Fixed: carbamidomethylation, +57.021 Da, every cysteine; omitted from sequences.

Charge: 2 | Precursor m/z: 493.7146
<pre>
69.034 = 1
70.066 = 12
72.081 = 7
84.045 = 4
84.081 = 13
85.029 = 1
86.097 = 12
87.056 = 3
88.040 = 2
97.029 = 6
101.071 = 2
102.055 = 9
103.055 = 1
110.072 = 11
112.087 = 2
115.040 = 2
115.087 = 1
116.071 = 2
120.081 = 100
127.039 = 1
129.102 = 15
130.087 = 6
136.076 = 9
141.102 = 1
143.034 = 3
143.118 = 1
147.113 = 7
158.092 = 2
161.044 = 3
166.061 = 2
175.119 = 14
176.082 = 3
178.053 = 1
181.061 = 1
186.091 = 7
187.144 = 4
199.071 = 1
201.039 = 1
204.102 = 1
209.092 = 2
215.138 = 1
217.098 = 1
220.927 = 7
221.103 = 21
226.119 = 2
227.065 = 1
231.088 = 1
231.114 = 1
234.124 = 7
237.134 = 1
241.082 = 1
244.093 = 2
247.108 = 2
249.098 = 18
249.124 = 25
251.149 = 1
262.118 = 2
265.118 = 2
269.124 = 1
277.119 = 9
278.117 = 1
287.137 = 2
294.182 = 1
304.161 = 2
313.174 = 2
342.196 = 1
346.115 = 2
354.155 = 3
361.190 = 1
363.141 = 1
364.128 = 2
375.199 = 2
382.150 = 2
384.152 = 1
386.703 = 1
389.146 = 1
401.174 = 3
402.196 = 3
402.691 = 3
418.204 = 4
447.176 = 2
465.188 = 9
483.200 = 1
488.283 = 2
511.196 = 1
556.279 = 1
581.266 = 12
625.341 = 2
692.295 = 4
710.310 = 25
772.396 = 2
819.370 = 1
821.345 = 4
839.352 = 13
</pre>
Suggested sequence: FEEYNER (confidence 99%)
Modified residues: none
Theoretical neutral mass: 985.4141 Da
Precursor error: +0.5 ppm
Cleavages seen: 6 of 6
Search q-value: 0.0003
Stretches of unproven order: none
Ions assigned:
E-H2O immonium 84.045
N immonium 87.056
E immonium 102.055
R-NH3 immonium 112.087
F immonium 120.081
Y immonium 136.076
y1-NH3 158.092
y1 175.119
int(NE) 244.093
a2 249.124
b2 277.119
y2-NH3 287.137
y2 304.161
y3-NH3 401.174
y3 418.204
y4 581.266
y5-H2O 692.295
y5 710.310
y6-H2O 821.345
y6 839.352

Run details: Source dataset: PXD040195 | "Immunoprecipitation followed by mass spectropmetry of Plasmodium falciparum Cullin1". The sample analysed here came from Plasmodium falciparum 3D7. Recorded for this sample: material: parasite lysate (asexual erythrocytic stages); genotype: GFP-expressing control; treatment: GFP-Trap immunoprecipitation; time: asynchronous culture; medium: RPMI 1640-albumax with human erythrocytes; extract: GFP-Trap eluate, in-gel tryptic digest. Enzyme used for proteolysis: trypsin. The measurements used Q Exactive HF as the mass spectrometer and HCD for fragmentation.